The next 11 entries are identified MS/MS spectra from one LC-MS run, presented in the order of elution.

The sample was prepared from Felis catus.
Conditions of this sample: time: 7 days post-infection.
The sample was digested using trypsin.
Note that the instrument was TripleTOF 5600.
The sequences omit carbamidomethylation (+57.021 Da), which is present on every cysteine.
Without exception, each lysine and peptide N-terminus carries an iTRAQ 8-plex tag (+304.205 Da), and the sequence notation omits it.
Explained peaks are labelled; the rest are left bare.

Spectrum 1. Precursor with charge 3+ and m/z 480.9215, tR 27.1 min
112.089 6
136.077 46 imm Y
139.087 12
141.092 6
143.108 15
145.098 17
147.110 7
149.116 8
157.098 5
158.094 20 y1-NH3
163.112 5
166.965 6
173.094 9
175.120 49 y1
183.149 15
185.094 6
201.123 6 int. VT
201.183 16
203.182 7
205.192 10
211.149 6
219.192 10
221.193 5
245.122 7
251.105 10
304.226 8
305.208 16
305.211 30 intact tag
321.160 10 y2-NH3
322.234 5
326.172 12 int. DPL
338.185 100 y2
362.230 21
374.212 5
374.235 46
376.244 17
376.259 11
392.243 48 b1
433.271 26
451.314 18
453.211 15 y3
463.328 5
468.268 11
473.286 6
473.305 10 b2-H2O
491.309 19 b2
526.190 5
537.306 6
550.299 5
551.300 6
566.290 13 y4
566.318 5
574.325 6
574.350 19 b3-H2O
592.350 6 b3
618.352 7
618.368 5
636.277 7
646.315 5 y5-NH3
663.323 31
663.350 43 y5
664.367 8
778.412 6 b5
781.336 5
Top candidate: SVTADPLDYR
Certainty: 99%
Close rivals: nothing close

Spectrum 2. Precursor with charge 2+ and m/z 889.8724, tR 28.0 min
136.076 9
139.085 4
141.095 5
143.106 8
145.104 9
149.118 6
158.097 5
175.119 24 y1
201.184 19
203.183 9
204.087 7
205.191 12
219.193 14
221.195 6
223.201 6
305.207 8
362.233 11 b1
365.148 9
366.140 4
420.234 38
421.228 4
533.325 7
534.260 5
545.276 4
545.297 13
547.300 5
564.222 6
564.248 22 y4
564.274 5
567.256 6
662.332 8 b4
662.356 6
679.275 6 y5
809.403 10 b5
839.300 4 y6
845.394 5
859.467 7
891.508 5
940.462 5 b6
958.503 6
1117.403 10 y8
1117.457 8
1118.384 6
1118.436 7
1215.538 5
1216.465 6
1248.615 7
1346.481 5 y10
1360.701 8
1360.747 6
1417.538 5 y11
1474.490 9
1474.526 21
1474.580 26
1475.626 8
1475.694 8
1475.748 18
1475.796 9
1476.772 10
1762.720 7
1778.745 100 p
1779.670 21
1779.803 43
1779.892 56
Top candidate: GANDFMCDEMER
Certainty: 90%
Close rivals: nothing close

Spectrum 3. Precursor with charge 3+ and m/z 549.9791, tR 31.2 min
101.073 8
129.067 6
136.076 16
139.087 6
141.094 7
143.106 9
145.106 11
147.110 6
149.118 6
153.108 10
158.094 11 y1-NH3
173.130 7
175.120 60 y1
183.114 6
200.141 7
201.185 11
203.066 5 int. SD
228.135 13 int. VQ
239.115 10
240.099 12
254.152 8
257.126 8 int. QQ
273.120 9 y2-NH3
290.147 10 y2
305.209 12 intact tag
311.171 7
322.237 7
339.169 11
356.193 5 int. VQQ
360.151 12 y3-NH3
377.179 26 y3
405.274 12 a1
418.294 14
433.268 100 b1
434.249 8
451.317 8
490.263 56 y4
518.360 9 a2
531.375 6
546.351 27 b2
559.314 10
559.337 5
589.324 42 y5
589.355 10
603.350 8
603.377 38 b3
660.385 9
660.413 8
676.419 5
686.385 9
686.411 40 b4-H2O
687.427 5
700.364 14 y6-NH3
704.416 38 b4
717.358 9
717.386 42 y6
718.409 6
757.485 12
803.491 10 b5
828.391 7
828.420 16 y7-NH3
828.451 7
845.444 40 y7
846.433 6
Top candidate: QLGTVQQVISDR
Certainty: 99%
Close rivals: nothing close

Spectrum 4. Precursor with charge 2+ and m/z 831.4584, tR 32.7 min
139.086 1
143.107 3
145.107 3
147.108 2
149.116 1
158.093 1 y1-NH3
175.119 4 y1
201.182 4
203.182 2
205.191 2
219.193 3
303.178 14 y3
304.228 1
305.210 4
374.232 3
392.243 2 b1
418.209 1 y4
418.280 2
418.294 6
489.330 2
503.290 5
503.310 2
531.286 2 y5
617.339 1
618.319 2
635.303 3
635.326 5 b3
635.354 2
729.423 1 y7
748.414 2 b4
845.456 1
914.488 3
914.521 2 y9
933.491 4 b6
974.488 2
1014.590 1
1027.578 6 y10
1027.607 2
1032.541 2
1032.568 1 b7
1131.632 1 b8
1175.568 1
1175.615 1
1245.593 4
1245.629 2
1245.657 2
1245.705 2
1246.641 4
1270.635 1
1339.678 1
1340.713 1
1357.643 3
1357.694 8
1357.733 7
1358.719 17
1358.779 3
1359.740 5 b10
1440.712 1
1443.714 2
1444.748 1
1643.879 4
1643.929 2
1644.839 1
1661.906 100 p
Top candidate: SQDLGQVVLDAGR
Certainty: 99%
Close rivals: nothing close

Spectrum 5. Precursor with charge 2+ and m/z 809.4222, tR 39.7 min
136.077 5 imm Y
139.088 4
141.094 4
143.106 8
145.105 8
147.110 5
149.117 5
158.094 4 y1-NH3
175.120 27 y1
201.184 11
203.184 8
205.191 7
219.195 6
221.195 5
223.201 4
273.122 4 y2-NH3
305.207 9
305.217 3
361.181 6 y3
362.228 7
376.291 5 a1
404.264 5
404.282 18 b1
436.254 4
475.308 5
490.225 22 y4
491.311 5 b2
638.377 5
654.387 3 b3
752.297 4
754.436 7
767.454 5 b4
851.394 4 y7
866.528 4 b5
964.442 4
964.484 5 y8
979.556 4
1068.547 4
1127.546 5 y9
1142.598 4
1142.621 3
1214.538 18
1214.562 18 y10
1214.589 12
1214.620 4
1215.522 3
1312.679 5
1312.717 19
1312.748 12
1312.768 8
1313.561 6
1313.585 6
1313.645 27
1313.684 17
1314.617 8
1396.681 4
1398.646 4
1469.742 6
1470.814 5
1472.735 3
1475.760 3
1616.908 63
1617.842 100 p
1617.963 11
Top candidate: VSYLVFDEADR
Certainty: 99%
Close rivals: nothing close

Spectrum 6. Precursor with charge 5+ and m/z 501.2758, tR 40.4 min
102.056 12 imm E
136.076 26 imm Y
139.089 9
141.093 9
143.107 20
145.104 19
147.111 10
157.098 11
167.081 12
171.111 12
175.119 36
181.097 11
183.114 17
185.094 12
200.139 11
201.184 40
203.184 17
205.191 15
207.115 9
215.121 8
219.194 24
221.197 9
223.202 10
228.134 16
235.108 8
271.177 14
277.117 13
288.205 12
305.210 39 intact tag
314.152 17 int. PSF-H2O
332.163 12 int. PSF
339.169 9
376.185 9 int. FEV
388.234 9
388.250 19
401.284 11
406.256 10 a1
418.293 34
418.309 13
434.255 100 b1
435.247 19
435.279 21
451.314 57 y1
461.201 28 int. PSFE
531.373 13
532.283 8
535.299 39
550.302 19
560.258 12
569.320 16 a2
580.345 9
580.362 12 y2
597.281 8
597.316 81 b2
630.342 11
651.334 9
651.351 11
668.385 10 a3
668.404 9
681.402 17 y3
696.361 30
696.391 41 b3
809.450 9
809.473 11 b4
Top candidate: EYVLPSFEVQVEPTEK
Certainty: 90%
Close rivals: nothing close

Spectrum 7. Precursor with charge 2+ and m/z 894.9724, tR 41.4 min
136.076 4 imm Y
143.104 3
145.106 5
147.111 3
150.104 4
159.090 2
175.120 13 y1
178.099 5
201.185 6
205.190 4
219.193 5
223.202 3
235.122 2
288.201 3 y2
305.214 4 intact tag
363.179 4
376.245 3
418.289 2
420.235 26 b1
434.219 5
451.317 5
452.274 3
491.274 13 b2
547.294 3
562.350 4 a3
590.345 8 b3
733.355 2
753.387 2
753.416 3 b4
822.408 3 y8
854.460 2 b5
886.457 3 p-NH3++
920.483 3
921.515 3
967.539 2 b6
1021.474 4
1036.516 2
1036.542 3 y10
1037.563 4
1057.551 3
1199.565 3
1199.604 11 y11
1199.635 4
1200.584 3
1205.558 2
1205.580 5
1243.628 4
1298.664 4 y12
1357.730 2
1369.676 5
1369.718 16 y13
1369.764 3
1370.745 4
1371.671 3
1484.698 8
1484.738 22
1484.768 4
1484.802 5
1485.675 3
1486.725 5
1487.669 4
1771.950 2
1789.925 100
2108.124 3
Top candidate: DAVYTLSAMTSGIR
Certainty: 99%
Close rivals: nothing close

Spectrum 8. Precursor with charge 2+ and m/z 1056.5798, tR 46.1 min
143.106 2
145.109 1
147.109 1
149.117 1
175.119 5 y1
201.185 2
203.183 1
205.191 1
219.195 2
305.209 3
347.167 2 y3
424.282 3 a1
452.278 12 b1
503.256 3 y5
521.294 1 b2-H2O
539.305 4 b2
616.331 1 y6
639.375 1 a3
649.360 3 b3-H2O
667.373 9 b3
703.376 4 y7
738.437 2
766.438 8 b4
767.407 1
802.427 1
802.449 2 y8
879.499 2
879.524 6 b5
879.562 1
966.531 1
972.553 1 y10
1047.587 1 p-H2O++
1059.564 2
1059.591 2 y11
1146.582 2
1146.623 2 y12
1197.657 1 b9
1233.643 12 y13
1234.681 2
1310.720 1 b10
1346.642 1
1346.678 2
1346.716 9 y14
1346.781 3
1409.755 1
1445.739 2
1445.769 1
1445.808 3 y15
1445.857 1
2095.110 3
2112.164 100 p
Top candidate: FSQVISSSGIVSLGVGDR
Certainty: 99%
Close rivals: nothing close

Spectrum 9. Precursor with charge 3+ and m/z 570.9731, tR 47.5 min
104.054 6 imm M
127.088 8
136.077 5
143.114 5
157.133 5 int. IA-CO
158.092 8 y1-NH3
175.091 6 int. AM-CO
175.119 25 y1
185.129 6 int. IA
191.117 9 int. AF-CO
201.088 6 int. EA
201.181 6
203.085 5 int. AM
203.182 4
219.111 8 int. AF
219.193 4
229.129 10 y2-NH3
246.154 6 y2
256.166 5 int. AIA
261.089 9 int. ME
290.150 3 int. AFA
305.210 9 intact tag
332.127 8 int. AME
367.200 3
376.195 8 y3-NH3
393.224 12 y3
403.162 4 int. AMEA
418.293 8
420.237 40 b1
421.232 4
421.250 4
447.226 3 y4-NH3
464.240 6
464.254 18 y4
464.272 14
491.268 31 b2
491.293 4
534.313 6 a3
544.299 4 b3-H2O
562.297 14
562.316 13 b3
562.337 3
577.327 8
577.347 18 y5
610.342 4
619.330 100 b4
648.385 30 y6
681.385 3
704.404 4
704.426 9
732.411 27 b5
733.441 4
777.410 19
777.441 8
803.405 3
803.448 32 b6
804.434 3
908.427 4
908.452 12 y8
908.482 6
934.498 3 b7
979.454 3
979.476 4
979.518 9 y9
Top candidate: DAAGIAMEAIAFAR
Certainty: 99%
Close rivals: nothing close

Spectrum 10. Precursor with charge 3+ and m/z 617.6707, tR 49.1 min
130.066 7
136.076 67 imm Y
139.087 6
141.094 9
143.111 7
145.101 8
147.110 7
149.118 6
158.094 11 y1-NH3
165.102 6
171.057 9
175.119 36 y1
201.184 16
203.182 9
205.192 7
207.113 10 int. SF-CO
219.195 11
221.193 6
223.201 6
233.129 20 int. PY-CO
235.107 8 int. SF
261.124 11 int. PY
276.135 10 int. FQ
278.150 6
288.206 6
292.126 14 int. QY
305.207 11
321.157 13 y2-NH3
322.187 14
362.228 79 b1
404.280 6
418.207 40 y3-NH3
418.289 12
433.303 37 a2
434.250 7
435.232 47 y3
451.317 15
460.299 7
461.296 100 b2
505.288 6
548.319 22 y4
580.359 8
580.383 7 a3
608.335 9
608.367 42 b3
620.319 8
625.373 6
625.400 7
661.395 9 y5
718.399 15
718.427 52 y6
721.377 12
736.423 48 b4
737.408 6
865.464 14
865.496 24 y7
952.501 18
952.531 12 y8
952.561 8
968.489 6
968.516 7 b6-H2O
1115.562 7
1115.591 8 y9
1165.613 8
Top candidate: GVFQYSFGLIPYR
Certainty: 99%
Close rivals: nothing close

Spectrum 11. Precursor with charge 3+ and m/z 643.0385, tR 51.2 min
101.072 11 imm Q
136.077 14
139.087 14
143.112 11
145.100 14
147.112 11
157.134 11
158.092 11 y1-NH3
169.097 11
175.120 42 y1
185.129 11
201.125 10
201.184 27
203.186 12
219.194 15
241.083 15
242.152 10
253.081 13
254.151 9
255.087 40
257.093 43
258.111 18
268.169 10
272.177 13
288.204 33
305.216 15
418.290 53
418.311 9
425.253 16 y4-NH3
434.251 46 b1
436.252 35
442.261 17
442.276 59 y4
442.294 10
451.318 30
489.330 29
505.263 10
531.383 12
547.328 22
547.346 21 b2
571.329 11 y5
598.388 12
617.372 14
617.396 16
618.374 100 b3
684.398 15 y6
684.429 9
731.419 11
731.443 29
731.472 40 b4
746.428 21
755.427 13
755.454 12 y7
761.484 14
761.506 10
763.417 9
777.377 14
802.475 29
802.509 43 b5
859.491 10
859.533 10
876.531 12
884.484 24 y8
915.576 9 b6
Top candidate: ELALALQEALEPAVR
Certainty: 99%
Close rivals: nothing close